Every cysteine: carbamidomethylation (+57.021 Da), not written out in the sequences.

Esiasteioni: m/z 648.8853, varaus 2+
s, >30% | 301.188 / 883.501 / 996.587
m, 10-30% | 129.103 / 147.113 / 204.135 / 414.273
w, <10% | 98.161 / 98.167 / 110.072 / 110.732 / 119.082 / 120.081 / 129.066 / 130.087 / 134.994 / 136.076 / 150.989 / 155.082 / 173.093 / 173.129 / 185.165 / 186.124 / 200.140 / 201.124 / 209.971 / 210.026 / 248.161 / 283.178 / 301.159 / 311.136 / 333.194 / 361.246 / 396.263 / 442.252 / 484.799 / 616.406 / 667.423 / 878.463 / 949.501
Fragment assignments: 147.113 is y(1) +K, 204.135 is y(2) +G, 301.188 is y(3) +P, 414.273 is y(4) +I, 667.423 is b(6), 883.501 is b(8) +TD, 442.252 is b(8)++, 996.587 is b(9) +I, 129.103 is y(1)-H2O, 130.087 is y(1)-NH3, 186.124 is y(2)-H2O, 283.178 is y(3)-H2O, 396.263 is y(4)-H2O, 185.165 is a(2), 155.082 is int(PG)
First choice: LVRGQLTDIPGK
Probability correct: 0.90
Formula: C57H101N17O17
Calculated monoisotopic mass: 1295.7561 Da
Source protein: Lysophospholipid acyltransferase 5 (Lpcat3, Q91V01)
Protein positions: 211-222
Order not shown by the fragments: L1-L6, T7-D8

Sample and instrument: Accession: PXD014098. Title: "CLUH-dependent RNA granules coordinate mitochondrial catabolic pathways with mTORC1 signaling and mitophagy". Sample from Mus musculus. Conditions of this sample: material: primary hepatocytes; genotype: liver-specific Cluh knockout. Proteins were cut into peptides with trypsin. Acquisition: HCD on Q Exactive.